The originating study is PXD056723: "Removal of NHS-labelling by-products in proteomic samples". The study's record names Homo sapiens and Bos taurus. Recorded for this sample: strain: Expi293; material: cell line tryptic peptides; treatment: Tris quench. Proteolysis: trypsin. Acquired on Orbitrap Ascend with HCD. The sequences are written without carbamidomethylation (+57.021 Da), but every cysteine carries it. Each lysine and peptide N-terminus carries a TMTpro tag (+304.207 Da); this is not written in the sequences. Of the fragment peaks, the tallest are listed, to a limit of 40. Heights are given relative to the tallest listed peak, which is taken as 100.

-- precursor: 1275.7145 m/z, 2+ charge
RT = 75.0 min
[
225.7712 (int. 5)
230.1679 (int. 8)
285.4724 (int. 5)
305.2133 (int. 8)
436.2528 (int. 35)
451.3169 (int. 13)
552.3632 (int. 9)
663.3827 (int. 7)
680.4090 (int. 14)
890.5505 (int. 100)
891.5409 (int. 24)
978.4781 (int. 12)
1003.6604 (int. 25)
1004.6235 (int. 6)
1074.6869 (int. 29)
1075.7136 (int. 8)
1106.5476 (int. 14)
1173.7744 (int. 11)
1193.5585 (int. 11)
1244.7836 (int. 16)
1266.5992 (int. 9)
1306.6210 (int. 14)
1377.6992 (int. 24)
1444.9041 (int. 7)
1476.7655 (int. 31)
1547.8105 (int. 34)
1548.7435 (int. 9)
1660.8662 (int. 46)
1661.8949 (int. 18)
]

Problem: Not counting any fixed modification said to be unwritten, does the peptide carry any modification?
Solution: No reportable modification.

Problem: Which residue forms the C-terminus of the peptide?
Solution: Lysine (K).

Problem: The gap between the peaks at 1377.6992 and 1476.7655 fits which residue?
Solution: For a gap of 99.0663, the match is valine (V), with residue mass 99.0684.

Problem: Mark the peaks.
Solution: 451.3169 y1 +K | 552.3632 y2 +T | 890.5505 y5 +PLQ | 1003.6604 y6 +L | 1074.6869 y7 +A | 1173.7744 y8 +V | 1244.7836 y9 +A | 1444.9041 y11 +SL | 436.2528 b1 +M | 978.4781 b7 | 1106.5476 b8 +Q | 1193.5585 b9 +S | 1377.6992 b11 +LA | 1476.7655 b12 +V | 1547.8105 b13 +A | 1660.8662 b14 +L | 305.2133 whole tag

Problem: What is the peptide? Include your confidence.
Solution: MPSESAAQSLAVALPLQTK
P(correct): 99%

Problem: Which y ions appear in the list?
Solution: y1, y2, y5, y6, y7, y8, y9 and y11.

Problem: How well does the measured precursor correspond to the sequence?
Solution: Computed m/z 1275.7265, giving -9.4 ppm error.

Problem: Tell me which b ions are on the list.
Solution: b1, b7, b8, b9, b11, b12, b13 and b14.